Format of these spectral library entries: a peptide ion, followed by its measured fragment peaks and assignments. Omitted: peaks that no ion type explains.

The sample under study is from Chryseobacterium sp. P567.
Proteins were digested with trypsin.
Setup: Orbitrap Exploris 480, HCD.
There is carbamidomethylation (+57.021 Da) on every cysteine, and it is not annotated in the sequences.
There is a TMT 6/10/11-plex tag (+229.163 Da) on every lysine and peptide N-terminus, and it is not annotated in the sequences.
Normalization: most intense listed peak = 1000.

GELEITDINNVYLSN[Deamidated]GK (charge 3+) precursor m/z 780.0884
"136.076","375" "immonium Y"
"201.123","124" "LS internal"
"217.082","73" "TD internal"
"228.134","68" "IN internal"
"229.093","104" "NN internal"
"230.170","640" "tag ion"
"249.159","94" "YL-CO internal"
"277.155","52" "YL internal"
"330.166","54" "ITD internal"
"376.276","599" "y1"
"416.234","53" "b2"
"433.297","809" "y2"
"485.259","96" "ELEI internal"
"529.316","120" "b3"
"548.323","480" "y3"
"617.345","63" "y4-H2O"
"635.355","963" "y4"
"658.360","651" "b4"
"743.451","61" "a5"
"748.441","310" "y5"
"771.443","489" "b5"
"854.477","65" "b6-H2O"
"872.490","227" "b6"
"893.490","54" "y6-H2O"
"911.502","507" "y6"
"969.507","67" "b7-H2O"
"987.517","1000" "b7"
"1100.603","227" "b8"
"1214.646","183" "b9"
"1328.694","140" "b10"
How sure: 99%

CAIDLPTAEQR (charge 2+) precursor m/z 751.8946
"112.087","26" "immonium R-NH3"
"158.092","50" "y1-NH3"
"171.113","21" "PT-CO internal"
"175.119","243" "y1"
"181.097","46" "PT-H2O internal"
"199.108","26" "PT internal"
"230.170","289" "tag ion"
"286.151","88" "y2-NH3"
"303.177","399" "y2"
"362.206","143" "a1"
"390.201","284" "b1"
"399.187","45" "PTAE internal"
"433.243","69" "a2"
"461.238","235" "b2"
"503.257","25" "y4"
"546.326","45" "a3"
"574.322","138" "b3"
"684.331","80" "y6-NH3"
"689.348","1000" "b4"
"701.357","219" "y6"
"742.889","63" "prec-H2O^2"
"774.437","33" "a5"
"796.432","24" "y7-H2O"
"797.415","48" "y7-NH3"
"802.432","475" "b5"
"814.440","814" "y7"
"899.482","22" "b6"
"929.467","163" "y8"
"982.520","26" "b7-H2O"
"1000.532","69" "b7"
"1042.552","108" "y9"
"1053.561","22" "b8-H2O"
"1071.568","55" "b8"
"1113.589","184" "y10"
"1200.613","113" "b9"
How sure: 99%

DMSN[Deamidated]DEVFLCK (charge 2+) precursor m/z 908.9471
"120.080","65" "immonium F"
"230.170","1000" "tag ion"
"345.197","514" "b1"
"376.275","563" "y1"
"448.242","128" "a2"
"476.237","188" "b2"
"535.271","81" "a3"
"536.307","418" "y2"
"563.269","179" "b3"
"649.389","234" "y3"
"678.296","716" "b4"
"793.323","325" "b5"
"796.458","221" "y4"
"895.525","91" "y5"
"896.528","103" "y5+i"
"900.440","223" "prec-NH3^2"
"922.364","194" "b6"
"993.433","50" "a7"
"994.436","53" "a7+i"
"1021.433","166" "b7"
"1022.437","171" "b7+i"
"1024.573","140" "y6"
"1139.597","286" "y7"
"1168.505","122" "b8"
"1254.620","81" "y8"
"1281.585","66" "b9"
How sure: 99%

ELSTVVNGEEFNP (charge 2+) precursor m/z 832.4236
"116.070","229" "y1"
"120.080","466" "immonium F"
"172.071","95" "NG internal"
"187.071","114" "GE internal"
"212.103","73" "y2-H2O"
"213.087","147" "y2-NH3"
"214.118","72" "VN internal"
"230.113","91" "y2"
"230.170","262" "tag ion"
"241.082","46" "EE-H2O internal"
"259.093","54" "EE internal"
"262.118","122" "FN internal"
"301.114","127" "NGE internal"
"316.114","73" "GEE internal"
"359.212","99" "b1"
"430.156","72" "NGEE internal"
"472.296","114" "b2"
"559.328","118" "b3"
"632.380","45" "a4"
"642.365","151" "b4-H2O"
"660.375","469" "b4"
"731.448","125" "a5"
"741.433","200" "b5-H2O"
"759.443","1000" "b5"
"858.511","705" "b6"
"972.553","236" "b7"
"1029.575","134" "b8"
"1130.619","64" "a9"
"1141.592","50" "b9-NH3"
"1158.618","164" "b9"
"1270.638","61" "b10-NH3"
"1287.661","244" "b10"
How sure: 99%